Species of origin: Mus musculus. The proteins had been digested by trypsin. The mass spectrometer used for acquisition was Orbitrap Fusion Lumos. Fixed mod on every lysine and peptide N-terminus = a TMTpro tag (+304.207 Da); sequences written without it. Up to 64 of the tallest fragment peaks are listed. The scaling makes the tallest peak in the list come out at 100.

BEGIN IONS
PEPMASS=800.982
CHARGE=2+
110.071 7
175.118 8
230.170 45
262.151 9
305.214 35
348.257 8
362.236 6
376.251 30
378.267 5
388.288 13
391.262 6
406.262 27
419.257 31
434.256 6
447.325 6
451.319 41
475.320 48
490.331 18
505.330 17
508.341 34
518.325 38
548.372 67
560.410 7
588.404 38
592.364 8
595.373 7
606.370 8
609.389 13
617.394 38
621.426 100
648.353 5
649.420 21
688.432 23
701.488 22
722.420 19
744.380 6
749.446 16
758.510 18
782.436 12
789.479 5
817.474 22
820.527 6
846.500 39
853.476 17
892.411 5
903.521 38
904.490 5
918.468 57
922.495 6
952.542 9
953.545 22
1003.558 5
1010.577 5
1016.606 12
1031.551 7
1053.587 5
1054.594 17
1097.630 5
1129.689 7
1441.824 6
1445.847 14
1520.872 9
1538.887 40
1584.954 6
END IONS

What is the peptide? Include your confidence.
TVSW(+3.99)AVTPK
Probability correct: 0.90

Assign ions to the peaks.
451.319 y1, 548.372 y2, 649.420 y3, 406.262 b1, 505.330 b2, 592.364 b3, 782.436 b4, 853.476 b5, 952.542 b6, 1053.587 b7, 378.267 a1, 305.214 intact tag

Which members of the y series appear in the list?
y1, y2 and y3.

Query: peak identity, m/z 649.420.
Ion: y3. m/z: 649.420. Corresponds to the last 3 residues (TPK), charge 1+.

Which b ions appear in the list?
b1, b2, b3, b4, b5, b6 and b7.

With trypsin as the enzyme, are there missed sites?
No missed cleavages.